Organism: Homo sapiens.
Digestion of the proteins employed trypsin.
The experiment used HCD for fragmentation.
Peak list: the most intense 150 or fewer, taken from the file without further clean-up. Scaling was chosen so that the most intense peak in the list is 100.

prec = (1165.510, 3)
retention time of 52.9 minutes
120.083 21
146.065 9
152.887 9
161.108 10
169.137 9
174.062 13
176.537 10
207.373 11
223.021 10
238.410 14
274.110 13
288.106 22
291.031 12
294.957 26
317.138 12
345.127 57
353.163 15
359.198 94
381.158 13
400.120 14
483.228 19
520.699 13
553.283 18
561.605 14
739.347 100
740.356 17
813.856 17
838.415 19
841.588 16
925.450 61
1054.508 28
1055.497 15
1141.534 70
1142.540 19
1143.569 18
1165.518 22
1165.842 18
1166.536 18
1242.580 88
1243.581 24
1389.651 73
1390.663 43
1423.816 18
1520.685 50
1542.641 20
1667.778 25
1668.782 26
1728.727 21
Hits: {"(+43.01)-M(+15.99)NGPVDGLC(+57.02)DHSLSEGVFMFTSESVGEGHPDK": "85%"}
PTMs: carbamylation on the N-terminus, oxidation on M1 and carbamidomethylation on C9
Monoisotopic mass: 3493.4861 Da
Intensity explained: 67%
Protein: S-adenosylmethionine synthase isoform type-1 (MAT1A, Q00266)
Position in protein: 1-32
Protein's organism: Homo sapiens
Precursor neutral mass: 3493.508 Da
Fragment matches: imm. F (120.08), int SEG (274.11), y3 (359.20), int GEGH (381.16), y5 (553.28), y7 (739.35), y7 iso1 (740.36), y8 (838.42), y9 (925.45), y10 (1054.51), y11 (1141.53), y11 iso1 (1142.54), prec³⁺ (1165.52), y12 (1242.58), y12 iso1 (1243.58), y13 (1389.65), y13 iso1 (1390.66), y14 (1520.69), b14 (1542.64), y15 (1667.78), y15 iso1 (1668.78), b16 (1728.73)